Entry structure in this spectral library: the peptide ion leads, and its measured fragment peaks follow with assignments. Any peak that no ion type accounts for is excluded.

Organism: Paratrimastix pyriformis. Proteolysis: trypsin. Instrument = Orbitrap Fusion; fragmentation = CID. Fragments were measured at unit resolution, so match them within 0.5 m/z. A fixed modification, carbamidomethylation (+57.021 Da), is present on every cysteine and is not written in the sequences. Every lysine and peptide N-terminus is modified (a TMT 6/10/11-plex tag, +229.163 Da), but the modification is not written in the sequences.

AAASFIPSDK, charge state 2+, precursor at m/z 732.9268
	301.30 | 15 [b1]
	344.40 | 6 [a2]
	372.31 | 16 [b2]
	376.35 | 69 [y1]
	377.42 | 13 [y1+i]
	415.43 | 7 [a3]
	443.42 | 24 [b3]
	444.41 | 7 [b3+i]
	491.21 | 6 [y2]
	530.36 | 21 [b4]
	531.43 | 9 [b4+i]
	675.41 | 100 [y4]
	790.35 | 73 [b6]
	935.67 | 10 [y6]
	1022.63 | 10 [y7]
	1089.58 | 26 [b9]
	1093.68 | 7 [y8]
Assignment confidence: 99%

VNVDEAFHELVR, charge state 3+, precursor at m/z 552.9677
	274.17 | 8 [y2]
	327.23 | 60 [y5^2]
	329.29 | 8 [b1]
	387.30 | 44 [y3]
	388.29 | 11 [y3+i]
	436.30 | 31 [y7^2]
	443.22 | 13 [b2]
	491.72 | 65 [y8-H2O^2]
	500.82 | 84 [y8^2]
	514.37 | 18 [a3]
	516.28 | 82 [y4]
	517.22 | 14 [y4+i]
	547.12 | 55 [precursor-H2O^3]
	571.37 | 25 [b8^2]
	635.80 | 56 [b9^2]
	653.31 | 99 [y5]
	654.43 | 18 [y5+i]
	657.35 | 100 [b4]
	692.40 | 30 [b10^2]
	741.99 | 33 [b11^2]
	786.34 | 60 [b5]
	800.34 | 38 [y6]
	801.53 | 11 [y6+i]
	857.52 | 71 [b6]
	858.51 | 10 [b6+i]
	1004.43 | 26 [b7]
	1005.35 | 12 [b7+i]
Assignment confidence: 99%

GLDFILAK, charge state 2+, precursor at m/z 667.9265
	287.29 | 6 [b1]
	372.39 | 6 [a2]
	376.30 | 18 [y1]
	400.37 | 8 [b2]
	447.37 | 23 [y2]
	448.37 | 2 [y2+i]
	515.28 | 100 [b3]
	516.23 | 8 [b3+i]
	560.37 | 30 [y3]
	561.53 | 2 [y3+i]
	634.34 | 3 [a4]
	658.91 | 10 [precursor-H2O^2]
	662.34 | 4 [b4]
	673.45 | 7 [y4]
	747.44 | 6 [a5]
	775.47 | 23 [b5]
	820.68 | 84 [y5]
	888.63 | 20 [b6]
	935.62 | 13 [y6]
	959.70 | 14 [b7]
	1048.70 | 3 [y7]
Assignment confidence: 99%

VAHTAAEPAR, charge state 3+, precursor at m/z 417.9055
	269.26 | 2 [b3^2]
	319.85 | 5 [b4^2]
	343.29 | 3 [y3]
	355.30 | 3 [b5^2]
	391.08 | 2 [b6^2]
	412.07 | 100 [precursor-H2O^3]
	537.40 | 2 [b3]
	543.22 | 4 [y5]
	544.22 | 1 [y5+i]
	614.48 | 4 [y6]
Assignment confidence: 95%

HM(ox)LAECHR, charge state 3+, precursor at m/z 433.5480
	257.74 | 83 [b2^2]
	312.27 | 16 [y2]
	314.22 | 100 [b3^2]
	339.21 | 15 [a1]
	349.96 | 50 [b4^2]
	367.36 | 67 [b1]
	368.28 | 10 [b1+i]
	414.25 | 42 [b5^2]
	427.53 | 53 [precursor-H2O^3]
	514.32 | 30 [b2]
	601.13 | 73 [y4]
	672.41 | 84 [y5]
	673.32 | 23 [y5+i]
	698.46 | 14 [b4]
	987.28 | 36 [b6]
Assignment confidence: 90%